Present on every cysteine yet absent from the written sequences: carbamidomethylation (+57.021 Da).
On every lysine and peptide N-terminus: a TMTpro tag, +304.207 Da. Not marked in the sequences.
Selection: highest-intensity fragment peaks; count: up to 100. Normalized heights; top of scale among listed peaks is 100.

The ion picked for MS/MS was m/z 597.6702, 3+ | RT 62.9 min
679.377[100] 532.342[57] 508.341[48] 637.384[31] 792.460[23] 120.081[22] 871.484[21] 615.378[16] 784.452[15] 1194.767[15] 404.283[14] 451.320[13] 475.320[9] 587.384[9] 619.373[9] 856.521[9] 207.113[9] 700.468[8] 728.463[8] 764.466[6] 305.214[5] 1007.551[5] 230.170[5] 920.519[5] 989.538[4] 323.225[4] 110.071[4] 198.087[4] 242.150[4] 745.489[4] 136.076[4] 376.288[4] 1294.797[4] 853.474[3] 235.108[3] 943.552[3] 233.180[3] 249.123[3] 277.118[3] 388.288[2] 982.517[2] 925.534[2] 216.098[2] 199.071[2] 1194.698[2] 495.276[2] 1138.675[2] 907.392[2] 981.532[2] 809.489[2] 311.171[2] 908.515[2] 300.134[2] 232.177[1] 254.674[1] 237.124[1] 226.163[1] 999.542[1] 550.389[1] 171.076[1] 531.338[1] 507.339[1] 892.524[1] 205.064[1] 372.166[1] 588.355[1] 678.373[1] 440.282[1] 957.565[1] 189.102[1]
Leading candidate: VAGM(+15.99)LQSFEGK
Estimated probability: 0.99
Other candidates: nothing close
PTMs: oxidation on M4
Formula: C67[13C]14H133N15[15N]4O23S
Calculated mass: 1789.9894 Da
Error: -0.3 ppm
Backbone bonds with an ion: 10 of 10
From protein: NADH-ubiquinone oxidoreductase 75 kDa subunit, mitochondrial (Ndufs1, Q66HF1)
Precursor neutral mass: 1789.989 Da
Peak assignments:
- y1 +K, 451.32
- y1++, 226.16
- y2 +G, 508.34
- y2++, 254.67
- y3 +E, 637.38
- y4 +F, 784.45
- y5 +S, 871.48
- y6 +Q, 999.54
- b1 +V, 404.28
- b2 +A, 475.32
- b3 +G, 532.34
- b4 +M(+15.99), 679.38
- b5 +L, 792.46
- b6 +Q, 920.52
- b7 +S, 1007.55
- y3-H2O, 619.37
- y5-H2O, 853.47
- y6-H2O, 981.53
- y6-NH3, 982.52
- b4-CH4SO, 615.38
- b5-CH4SO, 728.46
- b6-CH4SO, 856.52
- b7-CH4SO, 943.55
- b7-H2O, 989.54
- a1, 376.29
- a5, 764.47
- a6, 892.52
- internal QS-H2O, 198.09
- internal GM(+15.99), 205.06
- internal SF-CO, 207.11
- internal QS, 216.10
- internal SF, 235.11
- internal LQ, 242.15
- internal FE-CO, 249.12
- internal FE, 277.12
- immonium F, 120.08
- tag ion, 305.21

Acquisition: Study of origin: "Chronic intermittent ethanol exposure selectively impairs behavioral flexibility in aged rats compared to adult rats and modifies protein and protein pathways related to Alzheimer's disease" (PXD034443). Sample origin: Rattus norvegicus. Sample conditions: material: hippocampus; time: aged (70 weeks old at start); tmt mix: ethanol gavage and water gavage rats; fraction: 7. Proteins were cut into peptides with trypsin. Which instrument? Q Exactive HF.